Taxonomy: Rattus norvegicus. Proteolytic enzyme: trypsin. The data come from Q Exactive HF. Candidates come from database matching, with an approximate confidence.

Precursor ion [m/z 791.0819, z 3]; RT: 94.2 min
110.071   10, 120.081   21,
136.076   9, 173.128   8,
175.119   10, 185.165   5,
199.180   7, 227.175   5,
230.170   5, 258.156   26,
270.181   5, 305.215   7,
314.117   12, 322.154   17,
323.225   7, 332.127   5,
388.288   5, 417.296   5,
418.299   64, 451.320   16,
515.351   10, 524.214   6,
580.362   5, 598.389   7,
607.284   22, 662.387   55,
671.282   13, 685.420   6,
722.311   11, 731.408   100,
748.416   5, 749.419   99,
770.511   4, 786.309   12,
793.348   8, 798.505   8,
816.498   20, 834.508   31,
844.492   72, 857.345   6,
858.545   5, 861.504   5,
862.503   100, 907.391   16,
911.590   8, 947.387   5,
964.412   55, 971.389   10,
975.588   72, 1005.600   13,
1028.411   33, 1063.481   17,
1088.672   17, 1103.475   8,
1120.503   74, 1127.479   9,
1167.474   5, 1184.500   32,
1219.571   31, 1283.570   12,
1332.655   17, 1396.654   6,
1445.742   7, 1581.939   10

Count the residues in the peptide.
It has 19 residues.

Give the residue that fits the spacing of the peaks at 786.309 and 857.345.
The gap comes to 71.036. The residue that fits is alanine (A), residue mass 71.037.

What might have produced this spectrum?
(+304.21)-LPM(+15.99)SIIIVGVGNADFSDM(+15.99)R, probability 0.99

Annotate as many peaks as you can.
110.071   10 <n/a>, 120.081   21 <Imm-F>,
136.076   9 <n/a>, 173.128   8 <n/a>,
175.119   10 <y1+>, 185.165   5 <n/a>,
199.180   7 <internal II-CO>, 227.175   5 <internal II>,
230.170   5 <n/a>, 258.156   26 <y2-CH4SO+>,
270.181   5 <internal IVG>, 305.215   7 <cleaved tag>,
314.117   12 <internal PM(+15.99)S-H2O>, 322.154   17 <y2+>,
323.225   7 <n/a>, 332.127   5 <internal PM(+15.99)S>,
388.288   5 <n/a>, 417.296   5 <n/a>,
418.299   64 <b1+>, 451.320   16 <n/a>,
515.351   10 <b2+>, 524.214   6 <y4+>,
580.362   5 <n/a>, 598.389   7 <b3-CH4SO+>,
607.284   22 <y5-CH4SO+>, 662.387   55 <b3+>,
671.282   13 <y5+>, 685.420   6 <b4-CH4SO+>,
722.311   11 <y6-CH4SO+>, 731.408   100 <b4-H2O+>,
748.416   5 <n/a>, 749.419   99 <b4+>,
770.511   4 <n/a>, 786.309   12 <y6+>,
793.348   8 <y7-CH4SO+>, 798.505   8 <b5-CH4SO+>,
816.498   20 <n/a>, 834.508   31 <a5+>,
844.492   72 <b5-H2O+>, 857.345   6 <y7+>,
858.545   5 <n/a>, 861.504   5 <n/a>,
862.503   100 <b5+>, 907.391   16 <y8-CH4SO+>,
911.590   8 <b6-CH4SO+>, 947.387   5 <n/a>,
964.412   55 <y9-CH4SO+>, 971.389   10 <y8+>,
975.588   72 <b6+>, 1005.600   13 <n/a>,
1028.411   33 <y9+>, 1063.481   17 <y10-CH4SO+>,
1088.672   17 <b7+>, 1103.475   8 <n/a>,
1120.503   74 <y11-CH4SO+>, 1127.479   9 <y10+>,
1167.474   5 <y11-NH3+>, 1184.500   32 <y11+>,
1219.571   31 <y12-CH4SO+>, 1283.570   12 <y12+>,
1332.655   17 <y13-CH4SO+>, 1396.654   6 <y13+>,
1445.742   7 <y14-CH4SO+>, 1581.939   10 <n/a>

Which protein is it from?
Copine-6 (Cpne6, A6KH05), residues 462 to 480.